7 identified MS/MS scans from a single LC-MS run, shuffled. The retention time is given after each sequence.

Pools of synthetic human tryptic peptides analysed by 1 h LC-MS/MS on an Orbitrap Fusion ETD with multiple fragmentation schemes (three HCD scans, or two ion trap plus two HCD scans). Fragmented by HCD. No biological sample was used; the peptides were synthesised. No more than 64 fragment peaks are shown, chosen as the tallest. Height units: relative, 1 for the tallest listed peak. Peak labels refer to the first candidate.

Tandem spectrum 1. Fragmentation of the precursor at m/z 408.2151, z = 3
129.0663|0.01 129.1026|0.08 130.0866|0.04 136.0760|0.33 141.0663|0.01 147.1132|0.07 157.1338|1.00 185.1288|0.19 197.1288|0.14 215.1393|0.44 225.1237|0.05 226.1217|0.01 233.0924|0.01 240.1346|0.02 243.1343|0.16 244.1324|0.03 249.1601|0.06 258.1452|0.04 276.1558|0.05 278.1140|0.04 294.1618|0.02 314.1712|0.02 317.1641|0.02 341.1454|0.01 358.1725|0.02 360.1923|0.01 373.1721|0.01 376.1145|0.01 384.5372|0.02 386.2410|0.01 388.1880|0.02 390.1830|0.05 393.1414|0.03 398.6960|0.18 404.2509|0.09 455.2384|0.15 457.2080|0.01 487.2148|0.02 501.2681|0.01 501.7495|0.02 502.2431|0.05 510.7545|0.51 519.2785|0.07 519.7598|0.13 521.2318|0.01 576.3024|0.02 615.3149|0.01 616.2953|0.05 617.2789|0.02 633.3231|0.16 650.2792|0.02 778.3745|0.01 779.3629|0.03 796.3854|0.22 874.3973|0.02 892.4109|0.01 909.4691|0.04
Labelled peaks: {"147.1132": "y1", "276.1558": "y2", "404.2509": "y3", "519.2785": "y4", "633.3231": "y5", "317.1641": "y5++", "796.3854": "y6", "398.6960": "y6++", "909.4691": "y7", "455.2384": "y7++", "519.7598": "y8++", "576.3024": "y9++", "384.5372": "y9+++", "185.1288": "b2", "314.1712": "b3", "129.1026": "y1-H2O", "130.0866": "y1-NH3", "258.1452": "y2-H2O", "386.2410": "y3-H2O", "501.2681": "y4-H2O", "615.3149": "y5-H2O", "616.2953": "y5-NH3", "778.3745": "y6-H2O", "779.3629": "y6-NH3", "390.1830": "y6-NH3++", "510.7545": "y8-H2O++", "157.1338": "a2", "215.1393": "int(IE-CO)", "225.1237": "int(IE-H2O)", "243.1343": "int(IE)", "278.1140": "int(YN)", "358.1725": "int(NDK)", "373.1721": "int(DKE)", "393.1414": "int(YND)", "487.2148": "int(NDKE)", "136.0760": "imm. Y"}
ID: AIELYNDKEK
Est. probability: 99%
Not ruled out: -
Recorded at 22.3 min

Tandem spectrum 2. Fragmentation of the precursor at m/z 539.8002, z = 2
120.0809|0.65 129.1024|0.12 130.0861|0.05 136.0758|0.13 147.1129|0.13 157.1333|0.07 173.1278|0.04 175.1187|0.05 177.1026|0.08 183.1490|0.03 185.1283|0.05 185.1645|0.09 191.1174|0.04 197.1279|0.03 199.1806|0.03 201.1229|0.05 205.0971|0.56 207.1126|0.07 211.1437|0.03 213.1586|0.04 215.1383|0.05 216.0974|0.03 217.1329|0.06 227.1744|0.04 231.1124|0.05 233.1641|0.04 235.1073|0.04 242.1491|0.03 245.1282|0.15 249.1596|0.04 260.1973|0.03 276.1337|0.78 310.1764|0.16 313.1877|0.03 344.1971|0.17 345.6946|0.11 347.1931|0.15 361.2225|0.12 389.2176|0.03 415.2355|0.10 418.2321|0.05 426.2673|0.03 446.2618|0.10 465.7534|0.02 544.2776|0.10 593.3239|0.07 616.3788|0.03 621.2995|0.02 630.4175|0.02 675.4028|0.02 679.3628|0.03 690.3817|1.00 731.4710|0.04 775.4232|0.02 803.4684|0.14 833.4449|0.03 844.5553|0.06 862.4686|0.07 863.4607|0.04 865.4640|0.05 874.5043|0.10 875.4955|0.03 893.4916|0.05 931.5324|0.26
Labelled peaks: {"147.1129": "y1", "347.1931": "y3", "446.2618": "y4", "593.3239": "y5", "690.3817": "y6", "345.6946": "y6++", "803.4684": "y7", "874.5043": "y8", "931.5324": "y9", "205.0971": "b2", "276.1337": "b3", "389.2176": "b4", "129.1024": "y1-H2O", "130.0861": "y1-NH3", "177.1026": "a2", "361.2225": "a4", "157.1333": "int(AL-CO)", "183.1490": "int(LP-CO)", "185.1283": "int(AL)", "211.1437": "int(LP)", "217.1329": "int(PF-CO)", "242.1491": "int(GAL)", "245.1282": "int(PF)", "344.1971": "int(PFV)", "415.2355": "int(PFVA)", "544.2776": "int(PFVAE)", "120.0809": "imm. F"}
ID: FGALPFVAEK
Est. probability: 99%
Not ruled out: -
Recorded at 43.5 min

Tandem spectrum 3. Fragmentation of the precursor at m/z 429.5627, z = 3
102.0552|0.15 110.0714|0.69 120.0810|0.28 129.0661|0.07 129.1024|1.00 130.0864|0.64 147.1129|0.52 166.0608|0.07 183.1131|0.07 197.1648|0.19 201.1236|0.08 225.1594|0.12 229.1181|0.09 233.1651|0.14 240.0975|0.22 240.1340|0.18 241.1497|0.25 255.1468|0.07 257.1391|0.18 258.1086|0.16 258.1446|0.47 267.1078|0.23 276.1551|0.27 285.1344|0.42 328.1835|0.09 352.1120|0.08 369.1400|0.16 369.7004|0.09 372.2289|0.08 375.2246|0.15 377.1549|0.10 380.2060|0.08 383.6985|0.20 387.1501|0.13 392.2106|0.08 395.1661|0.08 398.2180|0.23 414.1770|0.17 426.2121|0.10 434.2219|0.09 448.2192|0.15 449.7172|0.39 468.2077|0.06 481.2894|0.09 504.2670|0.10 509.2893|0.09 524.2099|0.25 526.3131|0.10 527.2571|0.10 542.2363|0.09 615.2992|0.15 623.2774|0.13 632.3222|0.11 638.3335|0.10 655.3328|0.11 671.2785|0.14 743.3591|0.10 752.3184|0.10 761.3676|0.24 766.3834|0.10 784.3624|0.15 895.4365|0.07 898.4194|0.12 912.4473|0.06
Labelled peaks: {"147.1129": "y1", "276.1551": "y2", "375.2246": "y3", "504.2670": "y4", "632.3222": "y5", "761.3676": "y6", "898.4194": "y7", "449.7172": "y7++", "526.3131": "b4", "328.1835": "b5++", "392.2106": "b6++", "129.1024": "y1-H2O", "130.0864": "y1-NH3", "258.1446": "y2-H2O", "615.2992": "y5-NH3", "743.3591": "y6-H2O", "225.1594": "b2-NH3", "372.2289": "b3-NH3", "509.2893": "b4-NH3", "255.1468": "b4-NH3++", "638.3335": "b5-NH3", "766.3834": "b6-NH3", "383.6985": "b6-NH3++", "895.4365": "b7-NH3", "448.2192": "b7-NH3++", "201.1236": "int(EV-CO)", "229.1181": "int(EV)", "240.0975": "int(EQ-H2O)", "257.1391": "int(FH-CO)", "258.1086": "int(EQ)", "267.1078": "int(HE)", "285.1344": "int(FH)", "369.1400": "int(EQE-H2O)", "377.1549": "int(HEQ-H2O)", "387.1501": "int(EQE)", "395.1661": "int(HEQ)", "398.2180": "int(LFH)", "414.1770": "int(FHE)", "524.2099": "int(HEQE)", "527.2571": "int(LFHE)", "542.2363": "int(FHEQ)", "102.0552": "imm. E", "110.0714": "imm. H", "120.0810": "imm. F"}
ID: KLFHEQEVEK
Est. probability: 99%
Not ruled out: -
Recorded at 16.3 min

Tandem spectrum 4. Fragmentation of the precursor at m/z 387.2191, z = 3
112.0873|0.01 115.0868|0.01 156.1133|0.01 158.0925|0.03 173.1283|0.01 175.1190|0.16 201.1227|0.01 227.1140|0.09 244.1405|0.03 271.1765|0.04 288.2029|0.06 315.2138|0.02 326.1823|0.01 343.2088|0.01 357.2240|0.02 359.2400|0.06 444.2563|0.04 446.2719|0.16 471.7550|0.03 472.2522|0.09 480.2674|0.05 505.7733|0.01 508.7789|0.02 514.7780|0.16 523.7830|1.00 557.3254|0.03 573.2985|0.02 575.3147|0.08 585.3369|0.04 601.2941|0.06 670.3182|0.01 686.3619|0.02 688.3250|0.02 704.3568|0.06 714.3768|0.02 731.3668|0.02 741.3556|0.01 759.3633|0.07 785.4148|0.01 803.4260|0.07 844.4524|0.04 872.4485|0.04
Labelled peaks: {"175.1190": "y1", "288.2029": "y2", "359.2400": "y3", "446.2719": "y4", "575.3147": "y5", "704.3568": "y6", "803.4260": "y7", "480.2674": "y8++", "523.7830": "y9++", "201.1227": "b2", "357.2240": "b3", "585.3369": "b5", "714.3768": "b6", "872.4485": "b8", "158.0925": "y1-NH3", "271.1765": "y2-NH3", "785.4148": "y7-H2O", "471.7550": "y8-NH3++", "514.7780": "y9-H2O++", "173.1283": "a2", "844.4524": "a8", "244.1405": "int(SR)", "343.2088": "int(SRV)", "472.2522": "int(SRVE)", "112.0873": "imm. R-NH3"}
ID: ISRVEESALR
Est. probability: 99%
Not ruled out: -
Recorded at 19.4 min

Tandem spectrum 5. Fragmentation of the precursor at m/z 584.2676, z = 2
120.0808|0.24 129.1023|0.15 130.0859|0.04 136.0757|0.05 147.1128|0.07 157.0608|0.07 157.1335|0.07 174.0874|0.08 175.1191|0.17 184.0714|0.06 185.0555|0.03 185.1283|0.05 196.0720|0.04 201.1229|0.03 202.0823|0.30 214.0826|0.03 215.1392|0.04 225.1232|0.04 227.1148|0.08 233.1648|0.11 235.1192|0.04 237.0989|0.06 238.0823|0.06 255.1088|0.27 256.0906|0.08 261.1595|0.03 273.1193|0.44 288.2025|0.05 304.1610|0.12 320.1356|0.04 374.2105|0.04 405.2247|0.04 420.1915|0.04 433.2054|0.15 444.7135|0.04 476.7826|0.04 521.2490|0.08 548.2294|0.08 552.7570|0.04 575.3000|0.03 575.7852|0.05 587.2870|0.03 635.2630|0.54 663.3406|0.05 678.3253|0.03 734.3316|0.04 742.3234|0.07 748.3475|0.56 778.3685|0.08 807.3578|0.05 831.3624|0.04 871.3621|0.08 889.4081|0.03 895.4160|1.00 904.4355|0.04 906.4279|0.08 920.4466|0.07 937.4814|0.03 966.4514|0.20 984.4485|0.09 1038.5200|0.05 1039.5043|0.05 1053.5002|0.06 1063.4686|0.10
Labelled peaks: {"175.1191": "y1", "304.1610": "y2", "433.2054": "y3", "548.2294": "y4", "635.2630": "y5", "748.3475": "y6", "895.4160": "y7", "966.4514": "y8", "202.0823": "b2", "273.1193": "b3", "420.1915": "b4", "184.0714": "b2-H2O", "185.0555": "b2-NH3", "255.1088": "b3-H2O", "256.0906": "b3-NH3", "174.0874": "a2", "201.1229": "int(LS)", "233.1648": "int(FL-CO)", "261.1595": "int(FL)", "120.0808": "imm. F"}
ID: NSAFLSDEER
Est. probability: 99%
Not ruled out: -
Recorded at 25.5 min

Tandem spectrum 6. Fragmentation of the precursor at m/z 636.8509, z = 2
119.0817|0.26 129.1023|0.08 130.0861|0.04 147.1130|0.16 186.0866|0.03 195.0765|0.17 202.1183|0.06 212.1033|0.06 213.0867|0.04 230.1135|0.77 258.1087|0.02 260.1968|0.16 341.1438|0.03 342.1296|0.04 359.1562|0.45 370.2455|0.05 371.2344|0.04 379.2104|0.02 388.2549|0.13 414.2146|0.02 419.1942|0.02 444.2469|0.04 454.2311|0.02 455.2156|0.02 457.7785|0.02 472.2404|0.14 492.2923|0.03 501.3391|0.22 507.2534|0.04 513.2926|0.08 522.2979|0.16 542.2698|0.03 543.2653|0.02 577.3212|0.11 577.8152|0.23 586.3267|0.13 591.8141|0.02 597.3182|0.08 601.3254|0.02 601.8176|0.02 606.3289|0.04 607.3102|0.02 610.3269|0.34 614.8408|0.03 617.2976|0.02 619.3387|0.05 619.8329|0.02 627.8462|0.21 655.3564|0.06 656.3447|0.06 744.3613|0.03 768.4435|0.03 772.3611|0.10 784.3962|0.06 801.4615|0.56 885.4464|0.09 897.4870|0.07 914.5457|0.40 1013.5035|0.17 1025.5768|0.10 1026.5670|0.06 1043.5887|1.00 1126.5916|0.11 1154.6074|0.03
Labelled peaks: {"147.1130": "y1", "260.1968": "y2", "388.2549": "y3", "501.3391": "y4", "801.4615": "y6", "914.5457": "y7", "457.7785": "y7++", "1043.5887": "y8", "522.2979": "y8++", "586.3267": "y9++", "230.1135": "b2", "359.1562": "b3", "472.2404": "b4", "772.3611": "b6", "885.4464": "b7", "1013.5035": "b8", "507.2534": "b8++", "1126.5916": "b9", "129.1023": "y1-H2O", "130.0861": "y1-NH3", "370.2455": "y3-H2O", "1025.5768": "y8-H2O", "1026.5670": "y8-NH3", "513.2926": "y8-H2O++", "577.3212": "y9-H2O++", "577.8152": "y9-NH3++", "212.1033": "b2-H2O", "213.0867": "b2-NH3", "341.1438": "b3-H2O", "342.1296": "b3-NH3", "454.2311": "b4-H2O", "455.2156": "b4-NH3", "617.2976": "b5-H2O", "202.1183": "a2", "444.2469": "a4", "627.8462": "precursor-H2O++", "258.1087": "int(QE)", "379.2104": "int(HLQ)", "414.2146": "int(LYH)", "492.2923": "int(HLQL)", "542.2698": "int(YHLQ)"}
ID: TQELYHLQLK
Est. probability: 99%
Not ruled out: -
Recorded at 31.3 min

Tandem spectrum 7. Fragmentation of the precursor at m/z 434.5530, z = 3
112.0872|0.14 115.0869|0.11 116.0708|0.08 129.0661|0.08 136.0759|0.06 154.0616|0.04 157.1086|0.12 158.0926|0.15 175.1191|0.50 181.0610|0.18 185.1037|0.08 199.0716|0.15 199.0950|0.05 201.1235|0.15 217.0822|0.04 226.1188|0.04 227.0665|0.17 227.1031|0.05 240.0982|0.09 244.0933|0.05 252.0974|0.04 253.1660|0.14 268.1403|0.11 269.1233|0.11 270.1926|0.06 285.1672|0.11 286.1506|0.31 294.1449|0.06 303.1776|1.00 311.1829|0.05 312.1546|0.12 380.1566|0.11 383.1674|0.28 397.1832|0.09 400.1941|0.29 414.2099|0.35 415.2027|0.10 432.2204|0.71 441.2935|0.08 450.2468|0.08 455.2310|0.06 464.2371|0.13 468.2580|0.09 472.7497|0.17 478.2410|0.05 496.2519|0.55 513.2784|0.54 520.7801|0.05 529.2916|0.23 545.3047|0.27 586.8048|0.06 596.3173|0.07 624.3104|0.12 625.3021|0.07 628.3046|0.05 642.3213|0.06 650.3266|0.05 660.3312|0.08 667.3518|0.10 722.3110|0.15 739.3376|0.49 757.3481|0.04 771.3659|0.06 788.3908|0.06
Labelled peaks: {"175.1191": "y1", "303.1776": "y2", "432.2204": "y3", "545.3047": "y4", "660.3312": "y5", "788.3908": "y6", "472.7497": "y7++", "529.2916": "y8++", "586.8048": "y9++", "642.3213": "b5", "757.3481": "b6", "157.1086": "y1-H2O", "158.0926": "y1-NH3", "285.1672": "y2-H2O", "286.1506": "y2-NH3", "414.2099": "y3-H2O", "771.3659": "y6-NH3", "464.2371": "y7-NH3++", "520.7801": "y8-NH3++", "227.0665": "b2-H2O", "496.2519": "b4-H2O", "624.3104": "b5-H2O", "739.3376": "b6-H2O", "217.0822": "a2", "244.0933": "int(QD)", "270.1926": "int(IR)", "400.1941": "int(RQD)", "513.2784": "int(DIRQ)", "112.0872": "imm. R-NH3"}
ID: EDIRQDLEQR
Est. probability: 99%
Not ruled out: -
Recorded at 24.3 min